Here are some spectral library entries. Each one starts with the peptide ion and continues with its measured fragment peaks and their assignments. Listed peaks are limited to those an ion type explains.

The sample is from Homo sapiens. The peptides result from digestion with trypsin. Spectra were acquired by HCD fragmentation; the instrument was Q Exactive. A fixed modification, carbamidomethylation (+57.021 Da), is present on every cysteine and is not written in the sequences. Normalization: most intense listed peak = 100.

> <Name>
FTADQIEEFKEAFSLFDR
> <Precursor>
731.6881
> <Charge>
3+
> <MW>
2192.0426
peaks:
101.071 [9] Q immonium
120.081 [100] F immonium
145.097 [5] internal TA-CO
173.092 [5] internal TA
175.119 [20] y1
187.071 [4] internal AD
221.128 [49] a2
231.112 [23] b2-H2O
243.133 [5] internal IE
244.092 [11] internal DQ
249.123 [21] b2
259.092 [4] internal EE
276.170 [5] internal FK
288.119 [3] internal TAD
302.150 [7] b3-H2O
315.129 [17] internal ADQ
357.176 [4] internal DQI
416.177 [5] internal TADQ
428.214 [4] internal ADQI
435.185 [3] b4
437.213 [7] y3
550.298 [6] y4
556.789 [4] y9++
630.325 [5] y10++
637.329 [19] y5
750.356 [4] y12-H2O++
759.365 [10] y12++
784.396 [20] y6
815.907 [10] y13++
855.434 [28] y7
870.932 [5] y14-H2O++
871.425 [15] y14-NH3++
879.935 [7] y14++
937.449 [16] y15++
963.962 [3] y16-H2O++
964.462 [4] y16-NH3++
966.465 [3] y8-H2O
972.968 [34] y16++
984.476 [38] y8
1023.492 [12] y17++
1112.571 [19] y9
1209.573 [4] b10
1210.575 [4] b10 13C
1259.639 [20] y10
1388.682 [13] y11
1517.725 [16] y12
1630.809 [4] y13
Conf.: high, 99%

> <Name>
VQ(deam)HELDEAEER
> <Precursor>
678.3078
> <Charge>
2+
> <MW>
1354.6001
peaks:
110.071 [48] H immonium
175.119 [14] y1
201.123 [10] a2
217.082 [4] internal DE-CO
229.118 [4] b2
239.114 [9] internal Q(deam)H-CO
245.076 [19] internal DE
267.108 [35] internal Q(deam)H
287.134 [4] y2-NH3
304.161 [23] y2
316.113 [12] internal DEA
348.166 [5] b3-H2O
362.181 [3] internal HEL-H2O
366.177 [28] b3
378.140 [5] internal Q(deam)HE-H2O
380.192 [3] internal HEL
396.151 [5] internal Q(deam)HE
467.224 [4] a4
495.219 [21] b4
504.240 [13] y4
555.245 [5] y9-H2O++
564.250 [100] y9++
608.303 [5] b5
619.766 [13] y10-H2O++
628.772 [9] y10++
633.282 [25] y5
669.300 [4] precursor-H2O++
723.329 [5] b6
748.308 [34] y6
861.392 [73] y7
972.425 [9] y8-H2O
990.435 [80] y8
1052.449 [3] b9
1127.493 [26] y9
Conf.: high, 99%